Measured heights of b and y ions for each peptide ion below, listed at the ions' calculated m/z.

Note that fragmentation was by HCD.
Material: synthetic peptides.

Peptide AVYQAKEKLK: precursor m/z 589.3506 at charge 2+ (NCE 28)
147.113 18 y1
171.113 19 b2
260.197 10 y2
334.176 7 b3
388.292 8 y3
422.766 6 y7 2+
462.235 5 b4
504.298 100 y8 2+
516.298 5 b9 2+
517.334 7 y4
533.272 6 b5
553.832 17 y9 2+
645.429 11 y5
661.367 2 b6
716.466 36 y6
790.409 11 b7
844.525 21 y7
918.504 11 b8
1007.588 47 y8
1031.588 21 b9

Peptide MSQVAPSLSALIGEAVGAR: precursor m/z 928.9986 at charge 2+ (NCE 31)
175.119 3 y1
219.080 2 b2
303.178 5 y3
347.138 24 b3
402.246 2 y4
446.207 12 b4
473.283 6 y5
517.244 7 b5
602.326 3 y6
659.347 14 y7
670.880 5 y14 2+
706.399 1 y15 2+
772.431 8 y8
814.413 1 b8
885.515 8 y9
956.552 7 y10
1043.584 15 y11
1156.668 4 y12
1243.700 5 y13
1340.753 100 y14
1411.790 25 y15
1510.859 5 y16

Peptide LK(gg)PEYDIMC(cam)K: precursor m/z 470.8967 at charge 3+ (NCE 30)
147.113 15 y1
219.596 1 y3 2+
276.138 6 y4 2+
307.143 63 y2
356.229 41 b2
415.183 1 y6 2+
438.184 100 y3
528.230 21 y8 2+
551.268 45 y4
582.325 30 b4
649.299 3 y9 2+
666.295 50 y5
745.388 8 b5
829.358 16 y6
860.415 13 b6
958.401 6 y7
973.499 2 b7
1055.454 3 y8

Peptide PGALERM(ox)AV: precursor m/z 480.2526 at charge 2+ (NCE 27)
118.086 4 y1
155.081 38 b2
189.123 4 y2
226.119 40 b3
312.677 2 b6 2+
336.159 3 y3
339.203 12 b4
386.195 18 b7 2+
403.215 1 y7 2+
421.713 52 b8 2+
431.726 1 y8 2+
468.245 7 b5
492.260 15 y4
621.302 39 y5
624.346 5 b6
734.387 35 y6
771.382 3 b7
805.424 39 y7
842.419 5 b8
862.445 100 y8

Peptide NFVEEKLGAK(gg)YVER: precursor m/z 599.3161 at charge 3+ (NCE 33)
175.119 37 y1
262.119 24 b2
361.187 15 b3
403.230 10 y3
525.291 8 y8 2+
566.293 28 y4
589.338 25 y9 2+
653.859 13 y10 2+
718.381 29 y11 2+
767.915 52 y12 2+
808.431 19 y5
879.468 13 y6
936.490 100 y7
1049.574 51 y8

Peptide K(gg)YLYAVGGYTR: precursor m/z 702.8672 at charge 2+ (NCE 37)
175.119 20 y1
276.167 3 y2
406.208 9 b2
496.251 8 y4
519.293 16 b3
553.273 32 y5
652.341 27 y6
682.356 3 b4
723.378 51 y7
886.442 78 y8
999.526 100 y9
1162.589 38 y10

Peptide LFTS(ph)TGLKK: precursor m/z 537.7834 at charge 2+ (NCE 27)
147.113 24 y1
261.160 92 b2
275.208 13 y2
362.207 15 b3
388.292 4 y3
407.707 12 y7 2+
445.313 14 y4
481.241 72 y8 2+
546.361 24 y5
713.359 25 y6
814.407 100 y7
928.454 4 b8
961.475 39 y8

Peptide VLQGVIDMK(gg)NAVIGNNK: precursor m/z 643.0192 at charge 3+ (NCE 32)
147.113 16 y1
213.160 47 b2
261.156 28 y2
341.218 12 b3
375.199 10 y3
398.240 13 b4
432.220 100 y4
497.308 9 b5
536.299 10 y9 2+
545.304 97 y5
601.819 11 y10 2+
644.373 51 y6
715.410 32 y7
715.875 14 y12 2+
765.409 6 y13 2+
793.920 8 y14 2+
829.453 65 y8
857.949 7 y15 2+
1071.591 17 y9
1202.631 12 y10
1317.658 24 y11
1430.742 7 y12

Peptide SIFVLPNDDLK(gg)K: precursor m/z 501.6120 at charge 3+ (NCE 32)
147.113 7 y1
201.123 34 b2
348.192 23 b3
389.251 16 y2
447.260 8 b4
472.246 100 y7 2+
502.335 15 y3
528.788 34 y8 2+
560.344 3 b5
617.362 12 y4
732.389 19 y5
846.432 27 y6
886.467 5 b8
943.484 92 y7
1056.568 18 y8
1155.637 1 y9

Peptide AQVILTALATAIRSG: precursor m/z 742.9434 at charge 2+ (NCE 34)
200.103 100 b2
299.171 76 b3
319.172 10 y3
412.255 22 b4
432.257 8 y4
503.294 10 y5
525.340 4 b5
604.341 24 y6
626.387 3 b6
675.378 40 y7
697.424 6 b7
788.462 41 y8
859.500 37 y9
960.547 75 y10
1073.631 70 y11
1186.715 47 y12
1285.784 27 y13

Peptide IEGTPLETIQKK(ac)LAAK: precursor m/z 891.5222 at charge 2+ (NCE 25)
147.113 2 y1
218.150 4 y2
243.134 12 b2
289.187 11 y3
300.155 3 b3
401.203 14 b4
572.377 3 y5
691.424 100 y12 2+
700.472 3 y6
741.948 3 y13 2+
770.459 37 y14 2+
782.951 3 b14 2+
818.469 5 b15 2+
828.530 4 y7
834.980 12 y15 2+
941.614 6 y8
1042.662 11 y9
1171.704 9 y10
1284.789 4 y11
1381.841 39 y12
1493.857 4 b13
1564.895 4 b14